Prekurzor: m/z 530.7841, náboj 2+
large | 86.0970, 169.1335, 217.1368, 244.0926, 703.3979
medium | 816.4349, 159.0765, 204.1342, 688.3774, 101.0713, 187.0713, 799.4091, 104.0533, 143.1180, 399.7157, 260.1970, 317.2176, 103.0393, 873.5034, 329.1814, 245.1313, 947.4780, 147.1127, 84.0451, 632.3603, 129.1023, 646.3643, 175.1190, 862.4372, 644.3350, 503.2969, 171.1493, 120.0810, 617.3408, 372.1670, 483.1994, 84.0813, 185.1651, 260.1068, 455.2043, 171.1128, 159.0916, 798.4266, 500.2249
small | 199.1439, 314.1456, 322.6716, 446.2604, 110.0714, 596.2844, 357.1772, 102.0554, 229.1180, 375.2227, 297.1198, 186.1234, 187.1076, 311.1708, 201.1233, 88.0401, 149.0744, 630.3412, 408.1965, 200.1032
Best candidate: LMQANWIGK - high, 99%
Mods: none; Molecular formula: C48H77N13O12S; Precursor error: +0.1 ppm; Cleavages seen: 8 of 8; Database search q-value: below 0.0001; Organism: Paracoccus denitrificans; Observed mass: 1059.554 Da; Order not fixed by the main ion series: none
Interpreted peaks:
ion	m/z
Imm-Q-NH3	84.0451
Imm-K-NH3	84.0813
Imm-L/I	86.0970
Imm-Q	101.0713
Imm-M	104.0533
y1-H2O	129.1023
internal IG-CO	143.1180
y1	147.1127
Imm-W	159.0916
internal IG	171.1128
y2-H2O	186.1234
y2-NH3	187.1076
internal QA	200.1032
y2	204.1342
a2	217.1368
b2	245.1313
internal MQ	260.1068
internal QAN	314.1456
y3	317.2176
internal ANW	372.1670
internal QANW	500.2249
y4	503.2969
y5	617.3408
y6	688.3774
y7-NH3	799.4091
y7	816.4349
y8	947.4780

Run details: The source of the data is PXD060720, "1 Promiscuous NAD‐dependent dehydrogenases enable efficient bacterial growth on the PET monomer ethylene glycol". Sample: Paracoccus denitrificans SD1. Sample details: material: cells. Digestion of the proteins employed trypsin. Instrument: Orbitrap Exploris 480 (fragmentation by HCD).